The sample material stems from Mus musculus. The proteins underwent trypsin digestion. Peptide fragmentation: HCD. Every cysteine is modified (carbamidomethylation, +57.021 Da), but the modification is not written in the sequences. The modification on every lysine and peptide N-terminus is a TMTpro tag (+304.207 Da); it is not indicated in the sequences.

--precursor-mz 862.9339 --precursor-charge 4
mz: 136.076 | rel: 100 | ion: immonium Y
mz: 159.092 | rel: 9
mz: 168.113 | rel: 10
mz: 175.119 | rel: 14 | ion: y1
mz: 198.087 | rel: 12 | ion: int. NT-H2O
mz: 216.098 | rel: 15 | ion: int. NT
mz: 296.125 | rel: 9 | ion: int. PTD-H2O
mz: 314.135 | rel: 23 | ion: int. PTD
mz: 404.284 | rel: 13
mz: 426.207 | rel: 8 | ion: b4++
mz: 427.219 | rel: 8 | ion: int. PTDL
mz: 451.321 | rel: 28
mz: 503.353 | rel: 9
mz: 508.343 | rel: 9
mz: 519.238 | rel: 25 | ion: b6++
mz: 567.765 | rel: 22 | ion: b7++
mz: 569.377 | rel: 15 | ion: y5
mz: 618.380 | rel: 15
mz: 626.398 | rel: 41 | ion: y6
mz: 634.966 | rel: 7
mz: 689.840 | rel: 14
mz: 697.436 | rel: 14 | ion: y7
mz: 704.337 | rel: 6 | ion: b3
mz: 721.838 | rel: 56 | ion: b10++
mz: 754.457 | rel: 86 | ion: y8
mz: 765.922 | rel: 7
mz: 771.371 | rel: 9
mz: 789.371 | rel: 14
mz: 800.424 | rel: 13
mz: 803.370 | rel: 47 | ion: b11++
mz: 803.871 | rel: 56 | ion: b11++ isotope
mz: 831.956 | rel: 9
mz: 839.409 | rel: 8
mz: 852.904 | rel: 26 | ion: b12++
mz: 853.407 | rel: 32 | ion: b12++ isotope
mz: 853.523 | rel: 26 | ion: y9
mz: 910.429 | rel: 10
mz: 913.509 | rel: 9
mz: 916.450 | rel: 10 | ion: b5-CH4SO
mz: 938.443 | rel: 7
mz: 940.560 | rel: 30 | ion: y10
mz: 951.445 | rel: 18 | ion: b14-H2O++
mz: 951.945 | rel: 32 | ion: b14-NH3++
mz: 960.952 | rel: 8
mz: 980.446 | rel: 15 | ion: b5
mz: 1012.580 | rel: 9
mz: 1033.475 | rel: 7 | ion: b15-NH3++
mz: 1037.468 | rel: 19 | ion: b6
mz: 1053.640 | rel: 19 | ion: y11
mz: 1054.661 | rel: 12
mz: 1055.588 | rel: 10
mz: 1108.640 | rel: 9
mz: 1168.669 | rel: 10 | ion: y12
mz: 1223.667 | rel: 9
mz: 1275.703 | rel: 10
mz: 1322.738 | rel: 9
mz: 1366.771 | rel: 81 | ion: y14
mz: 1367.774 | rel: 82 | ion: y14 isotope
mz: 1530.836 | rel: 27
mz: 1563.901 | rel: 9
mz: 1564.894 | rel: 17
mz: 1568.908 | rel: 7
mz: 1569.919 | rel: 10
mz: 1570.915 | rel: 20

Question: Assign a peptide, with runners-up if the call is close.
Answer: M[Oxidation]DHFEGPPPNYVNTYPTDLSVGAGPAILR, 99%